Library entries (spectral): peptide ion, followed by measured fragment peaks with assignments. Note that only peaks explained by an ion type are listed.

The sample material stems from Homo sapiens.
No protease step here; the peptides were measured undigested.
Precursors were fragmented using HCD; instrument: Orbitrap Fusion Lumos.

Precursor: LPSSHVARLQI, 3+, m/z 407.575
110.071 26 Imm-H
132.102 8 y1
157.097 11 internal PS-CO
183.149 9 a2
185.092 11 internal PS
225.098 14 internal SH
242.150 11 y2-H2O
312.130 14 internal SSH
369.881 20 y10+++
409.183 26 internal PSSH
418.758 48 y7++
453.269 9 y8-H2O++
462.275 20 y8++
496.785 12 y9-H2O++
497.281 7 y9-NH3++
505.791 43 y9++
508.253 10 internal PSSHV
529.346 12 y4
554.317 67 y10++
554.818 78 y10++ M+1
600.383 97 y5
699.452 100 y6
836.511 30 y7
923.542 28 y8
1010.574 32 y9
Confidence in the match: high, 99%